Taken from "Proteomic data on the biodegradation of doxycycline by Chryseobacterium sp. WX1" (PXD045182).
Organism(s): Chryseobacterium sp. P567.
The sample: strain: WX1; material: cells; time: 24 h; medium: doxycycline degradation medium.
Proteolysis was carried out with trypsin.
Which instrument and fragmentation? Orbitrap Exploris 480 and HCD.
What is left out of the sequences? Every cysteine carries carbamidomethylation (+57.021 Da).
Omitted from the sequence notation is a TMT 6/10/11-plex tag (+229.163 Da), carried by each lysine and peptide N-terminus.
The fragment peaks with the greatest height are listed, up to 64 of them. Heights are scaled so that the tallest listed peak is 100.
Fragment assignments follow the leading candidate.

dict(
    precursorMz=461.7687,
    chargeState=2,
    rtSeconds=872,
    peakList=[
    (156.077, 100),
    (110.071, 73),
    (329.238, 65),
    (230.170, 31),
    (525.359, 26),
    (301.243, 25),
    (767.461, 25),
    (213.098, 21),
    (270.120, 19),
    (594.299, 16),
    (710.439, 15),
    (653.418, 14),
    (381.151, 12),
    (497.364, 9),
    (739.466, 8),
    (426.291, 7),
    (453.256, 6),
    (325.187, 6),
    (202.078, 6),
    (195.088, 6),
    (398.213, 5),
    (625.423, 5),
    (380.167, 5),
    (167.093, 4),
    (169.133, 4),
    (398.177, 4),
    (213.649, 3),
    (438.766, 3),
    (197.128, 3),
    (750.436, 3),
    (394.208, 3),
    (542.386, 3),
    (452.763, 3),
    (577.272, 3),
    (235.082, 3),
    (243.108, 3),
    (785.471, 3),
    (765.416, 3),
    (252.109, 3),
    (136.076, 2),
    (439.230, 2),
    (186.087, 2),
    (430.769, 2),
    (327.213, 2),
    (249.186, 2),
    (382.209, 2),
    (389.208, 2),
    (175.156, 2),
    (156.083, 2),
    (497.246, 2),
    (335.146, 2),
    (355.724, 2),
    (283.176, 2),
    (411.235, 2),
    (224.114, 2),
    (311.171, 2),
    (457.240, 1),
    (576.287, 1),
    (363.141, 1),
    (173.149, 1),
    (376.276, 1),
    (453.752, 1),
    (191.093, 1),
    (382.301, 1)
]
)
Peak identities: 156.077 [y1 +H], 213.098 [y2 +G], 270.120 [y3 +G], 398.177 [y4 +Q], 497.246 [y5 +V], 594.299 [y6 +P], 329.238 [b1 +V], 426.291 [b2 +P], 525.359 [b3 +V], 653.418 [b4 +Q], 710.439 [b5 +G], 767.461 [b6 +G], 195.088 [y2-H2O], 252.109 [y3-H2O], 380.167 [y4-H2O], 381.151 [y4-NH3], 577.272 [y6-NH3], 750.436 [b6-NH3], 301.243 [a1], 497.364 [a3], 625.423 [a4], 739.466 [a6], 452.763 [prec-H2O(2+)], 453.256 [prec-NH3(2+)], 169.133 [internal PV-CO], 186.087 [internal QG], 197.128 [internal PV], 243.108 [internal QGG], 325.187 [internal PVQ], 382.209 [internal PVQG], 439.230 [internal PVQGG], 110.071 [immonium H], 230.170 [whole tag]
Putative peptide: VPVQGGH
Conf.: high, 99%
Elemental formula: C38[13C]4H68N11[15N]O11
Precursor error: -0.7 ppm
Share of listed intensity explained: 88%
Bonds covered: 6 of 6
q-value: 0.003
Measured neutral mass: 921.523 Da